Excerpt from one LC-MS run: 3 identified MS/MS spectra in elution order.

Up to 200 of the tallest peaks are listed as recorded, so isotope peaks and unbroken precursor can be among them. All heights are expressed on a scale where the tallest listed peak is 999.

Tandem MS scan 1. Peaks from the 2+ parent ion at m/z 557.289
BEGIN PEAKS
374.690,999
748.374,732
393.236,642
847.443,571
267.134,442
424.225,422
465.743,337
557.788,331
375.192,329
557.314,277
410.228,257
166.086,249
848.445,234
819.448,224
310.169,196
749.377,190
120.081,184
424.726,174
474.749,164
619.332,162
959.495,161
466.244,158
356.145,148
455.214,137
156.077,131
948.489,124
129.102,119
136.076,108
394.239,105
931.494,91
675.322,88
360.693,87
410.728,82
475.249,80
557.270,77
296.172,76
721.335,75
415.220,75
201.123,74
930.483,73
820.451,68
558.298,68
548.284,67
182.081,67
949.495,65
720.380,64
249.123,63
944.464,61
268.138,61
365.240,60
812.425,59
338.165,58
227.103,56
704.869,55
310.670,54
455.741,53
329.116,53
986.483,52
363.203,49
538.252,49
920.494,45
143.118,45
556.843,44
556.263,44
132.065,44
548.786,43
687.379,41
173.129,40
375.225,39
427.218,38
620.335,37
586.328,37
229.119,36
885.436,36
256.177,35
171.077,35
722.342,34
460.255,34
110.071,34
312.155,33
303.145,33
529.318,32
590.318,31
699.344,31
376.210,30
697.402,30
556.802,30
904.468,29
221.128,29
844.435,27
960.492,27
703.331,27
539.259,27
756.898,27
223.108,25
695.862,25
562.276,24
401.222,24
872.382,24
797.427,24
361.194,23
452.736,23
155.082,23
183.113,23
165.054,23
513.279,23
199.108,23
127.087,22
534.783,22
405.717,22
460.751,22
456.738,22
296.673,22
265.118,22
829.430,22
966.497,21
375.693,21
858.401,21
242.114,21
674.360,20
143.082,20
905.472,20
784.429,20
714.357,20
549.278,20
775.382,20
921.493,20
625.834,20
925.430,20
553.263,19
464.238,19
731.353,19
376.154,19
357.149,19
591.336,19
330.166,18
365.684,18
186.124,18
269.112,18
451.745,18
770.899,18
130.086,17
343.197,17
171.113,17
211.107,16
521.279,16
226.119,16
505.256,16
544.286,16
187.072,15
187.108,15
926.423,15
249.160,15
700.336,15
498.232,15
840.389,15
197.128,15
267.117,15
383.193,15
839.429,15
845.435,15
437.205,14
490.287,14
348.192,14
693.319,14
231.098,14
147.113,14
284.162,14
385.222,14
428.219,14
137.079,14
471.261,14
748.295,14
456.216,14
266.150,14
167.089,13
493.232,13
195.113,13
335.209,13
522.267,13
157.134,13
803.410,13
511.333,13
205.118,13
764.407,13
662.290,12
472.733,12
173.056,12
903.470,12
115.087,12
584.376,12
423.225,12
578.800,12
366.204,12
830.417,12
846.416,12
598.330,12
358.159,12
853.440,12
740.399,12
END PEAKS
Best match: RVHPEEVTF
Match probability: 0.99
Also possible: none
PTMs: none
Monoisotopic mass: 1112.5615 Da
Share of listed intensity explained: 65%
Backbone bonds with an ion: 7 of 8
Observed mass: 1112.563 Da
What each peak is: 374.690 = b6(2+); 748.374 = b6; 393.236 = b3; 847.443 = b7; 267.134 = y2; 424.225 = b7(2+); 465.743 = b8-H2O(2+); 375.192 = b6(2+) isotope; 166.086 = y1; 848.445 = b7 isotope; 819.448 = a7; 310.169 = b5(2+); 749.377 = b6 isotope; 120.081 = imm. F; 424.726 = b7(2+) isotope; 474.749 = b8(2+); 619.332 = b5; 466.244 = b8-H2O(2+) isotope; 356.145 = PEE internal; 455.214 = PEEV internal; 948.489 = b8; 394.239 = b3 isotope; 475.249 = b8(2+) isotope; 721.335 = y6; 415.220 = b7-H2O(2+); 201.123 = VT internal; 930.483 = b8-H2O; 820.451 = a7 isotope; 548.284 = prec-H2O(2+); 949.495 = b8 isotope; 720.380 = a6; 249.123 = y2-H2O; 268.138 = y2 isotope; 365.240 = a3; 227.103 = PE internal; 310.670 = b5(2+) isotope; 920.494 = a8; 556.263 = PEEVT internal; 548.786 = prec-H2O(2+) isotope; 173.129 = VT-CO internal; 375.225 = b3-H2O; 620.335 = b5 isotope; 229.119 = EV internal; 256.177 = b2; 722.342 = y6 isotope; 110.071 = imm. H; 312.155 = EVT-H2O internal; 376.210 = b3-NH3; 703.331 = y6-H2O; 183.113 = VT-H2O internal; 199.108 = PE-CO internal; 829.430 = b7-H2O; 375.693 = b6(2+) 2nd isotope; 858.401 = y7; 921.493 = a8 isotope; 731.353 = b6-NH3; 357.149 = PEE internal isotope; 591.336 = a5; 330.166 = EVT internal; 365.684 = b6-H2O(2+); 211.107 = EV-H2O internal; 840.389 = y7-H2O; 490.287 = b4; 348.192 = y3-H2O; 456.216 = PEEV internal isotope; 167.089 = y1 isotope; 366.204 = y3; 830.417 = b7-NH3; 358.159 = EEV internal

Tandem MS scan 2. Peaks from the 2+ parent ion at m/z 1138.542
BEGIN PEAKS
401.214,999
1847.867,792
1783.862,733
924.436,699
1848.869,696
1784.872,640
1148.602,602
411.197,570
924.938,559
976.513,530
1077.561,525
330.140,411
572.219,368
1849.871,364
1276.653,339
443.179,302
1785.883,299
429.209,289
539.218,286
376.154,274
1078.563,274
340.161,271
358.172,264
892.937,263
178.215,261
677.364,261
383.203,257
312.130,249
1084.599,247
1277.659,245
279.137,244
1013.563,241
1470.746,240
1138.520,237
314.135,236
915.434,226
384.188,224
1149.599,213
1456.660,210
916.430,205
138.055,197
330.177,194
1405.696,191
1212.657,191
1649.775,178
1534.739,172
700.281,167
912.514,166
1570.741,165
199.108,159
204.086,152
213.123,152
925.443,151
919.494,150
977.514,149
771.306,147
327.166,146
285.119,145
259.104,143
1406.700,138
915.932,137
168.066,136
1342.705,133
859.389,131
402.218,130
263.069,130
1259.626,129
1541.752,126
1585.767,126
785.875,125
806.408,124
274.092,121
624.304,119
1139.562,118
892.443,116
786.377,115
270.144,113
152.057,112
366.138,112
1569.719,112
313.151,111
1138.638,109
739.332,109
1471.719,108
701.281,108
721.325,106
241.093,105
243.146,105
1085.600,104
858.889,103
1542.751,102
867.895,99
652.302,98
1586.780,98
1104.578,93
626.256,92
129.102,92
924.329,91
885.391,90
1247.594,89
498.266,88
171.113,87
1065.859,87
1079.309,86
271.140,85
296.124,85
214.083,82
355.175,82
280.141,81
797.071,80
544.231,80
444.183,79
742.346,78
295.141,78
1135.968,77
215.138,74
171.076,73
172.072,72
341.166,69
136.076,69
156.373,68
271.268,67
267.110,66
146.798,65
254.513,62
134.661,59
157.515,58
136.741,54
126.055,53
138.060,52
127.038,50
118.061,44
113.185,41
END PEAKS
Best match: ASGGGVPTDEEQATGLEREIM[Oxidation]L
Match probability: 0.99
Also possible: none
PTMs: oxidation on M21
Monoisotopic mass: 2275.0638 Da
Share of listed intensity explained: 64%
Backbone bonds with an ion: 13 of 21
Observed mass: 2275.069 Da
What each peak is: 401.214 = a6; 1847.867 = y16; 1783.862 = y16-CH4SO; 924.436 = y16(2+); 1848.869 = y16 isotope; 1784.872 = y16-CH4SO isotope; 1148.602 = y10; 411.197 = b6-H2O; 924.938 = y16(2+) isotope; 976.513 = y8; 1077.561 = y9; 330.140 = b5; 572.219 = PTDEE internal; 1849.871 = y16 2nd isotope; 1276.653 = y11; 443.179 = PTDE internal; 1785.883 = y16-CH4SO 2nd isotope; 429.209 = b6; 1078.563 = y9 isotope; 358.172 = QATG internal; 677.364 = y5; 312.130 = b5-H2O; 1084.599 = y10-CH4SO; 1277.659 = y11 isotope; 279.137 = y2; 1013.563 = y9-CH4SO; 1470.746 = y13-CH4SO; 314.135 = PTD internal; 915.434 = y16-H2O(2+); 1149.599 = y10 isotope; 916.430 = y16-H2O(2+) 2nd isotope; 1405.696 = y12; 1212.657 = y11-CH4SO; 1649.775 = y14; 1534.739 = y13; 700.281 = PTDEEQ internal; 912.514 = y8-CH4SO; 925.443 = y16(2+) 2nd isotope; 919.494 = y7; 977.514 = y8 isotope; 259.104 = SGGG internal; 1406.700 = y12 isotope; 915.932 = y16-H2O(2+) isotope; 402.218 = a6 isotope; 1259.626 = y11-NH3; 1585.767 = y14-CH4SO; 806.408 = y6; 892.443 = y16-CH4SO(2+); 701.281 = PTDEEQ internal isotope; 1085.600 = y10-CH4SO isotope; 1586.780 = y14-CH4SO isotope; 271.140 = GGGV internal; 296.124 = PTD-H2O internal; 280.141 = y2 isotope; 444.183 = PTDE internal isotope; 215.138 = y2-CH4SO; 172.072 = GGG internal

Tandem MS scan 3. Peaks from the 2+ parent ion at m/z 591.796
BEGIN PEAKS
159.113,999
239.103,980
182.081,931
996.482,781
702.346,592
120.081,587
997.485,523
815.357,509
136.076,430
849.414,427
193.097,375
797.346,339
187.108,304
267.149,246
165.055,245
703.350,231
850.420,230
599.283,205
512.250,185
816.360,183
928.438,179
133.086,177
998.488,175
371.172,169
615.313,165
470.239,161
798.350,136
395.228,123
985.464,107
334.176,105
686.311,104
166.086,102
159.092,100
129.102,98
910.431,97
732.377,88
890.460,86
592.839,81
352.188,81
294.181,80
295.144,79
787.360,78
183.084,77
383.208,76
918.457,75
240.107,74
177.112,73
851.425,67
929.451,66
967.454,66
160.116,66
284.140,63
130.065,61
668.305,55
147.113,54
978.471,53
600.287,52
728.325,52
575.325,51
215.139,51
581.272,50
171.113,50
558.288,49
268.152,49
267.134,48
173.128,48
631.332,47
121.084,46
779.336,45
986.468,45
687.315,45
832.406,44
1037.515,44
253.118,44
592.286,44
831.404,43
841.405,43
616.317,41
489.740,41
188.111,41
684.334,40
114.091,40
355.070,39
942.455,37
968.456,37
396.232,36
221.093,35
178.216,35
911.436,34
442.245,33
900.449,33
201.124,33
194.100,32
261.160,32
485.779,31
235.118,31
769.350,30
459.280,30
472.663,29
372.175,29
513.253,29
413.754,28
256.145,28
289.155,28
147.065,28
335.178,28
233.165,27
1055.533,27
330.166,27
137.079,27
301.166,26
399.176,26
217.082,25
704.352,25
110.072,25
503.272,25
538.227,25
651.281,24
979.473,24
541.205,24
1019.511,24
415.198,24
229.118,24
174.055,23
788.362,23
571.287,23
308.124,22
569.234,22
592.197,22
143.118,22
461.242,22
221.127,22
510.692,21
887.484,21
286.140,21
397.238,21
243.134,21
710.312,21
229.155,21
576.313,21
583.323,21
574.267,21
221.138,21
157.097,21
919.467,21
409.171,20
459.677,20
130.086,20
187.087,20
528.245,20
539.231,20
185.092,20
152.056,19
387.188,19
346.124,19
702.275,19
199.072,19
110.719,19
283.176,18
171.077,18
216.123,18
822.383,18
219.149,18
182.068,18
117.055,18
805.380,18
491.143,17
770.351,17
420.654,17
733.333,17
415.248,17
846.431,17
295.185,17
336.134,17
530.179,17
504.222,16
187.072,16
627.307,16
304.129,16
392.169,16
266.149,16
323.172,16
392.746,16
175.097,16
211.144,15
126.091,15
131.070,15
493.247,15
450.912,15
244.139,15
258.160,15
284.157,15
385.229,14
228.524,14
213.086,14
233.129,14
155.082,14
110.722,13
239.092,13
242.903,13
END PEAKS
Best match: SVFFSGYTFK
Match probability: 0.99
Also possible: none
PTMs: none
Monoisotopic mass: 1181.5757 Da
Share of listed intensity explained: 40%
Backbone bonds with an ion: 8 of 9
Observed mass: 1181.577 Da
What each peak is: 159.113 = a2; 996.482 = y8; 702.346 = y6; 120.081 = imm. F; 997.485 = y8 isotope; 136.076 = imm. Y; 849.414 = y7; 187.108 = b2; 703.350 = y6 isotope; 850.420 = y7 isotope; 998.488 = y8 2nd isotope; 615.313 = y5; 395.228 = y3; 334.176 = b3; 129.102 = y1-H2O; 294.181 = y2; 851.425 = y7 2nd isotope; 160.116 = a2 isotope; 147.113 = y1; 978.471 = y8-H2O; 558.288 = y4; 121.084 = imm. F isotope; 832.406 = y7-H2O isotope; 831.404 = y7-H2O; 616.317 = y5 isotope; 489.740 = y8-H2O(2+); 188.111 = b2 isotope; 684.334 = y6-H2O; 396.232 = y3 isotope; 335.178 = b3 isotope; 137.079 = imm. Y isotope; 704.352 = y6 2nd isotope; 979.473 = y8-H2O isotope; 308.124 = SGY internal; 397.238 = y3 2nd isotope; 409.171 = SGYT internal; 130.086 = y1-NH3; 295.185 = y2 isotope

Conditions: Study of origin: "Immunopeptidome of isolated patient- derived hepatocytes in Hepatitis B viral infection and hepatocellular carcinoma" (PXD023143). Origin (species): Homo sapiens. Recorded for this sample: extract: HLA-I bound peptides (immunoprecipitation). There was no protease digestion in this experiment. Mass spectrometer: Orbitrap Fusion Lumos. Fragmentation method: HCD.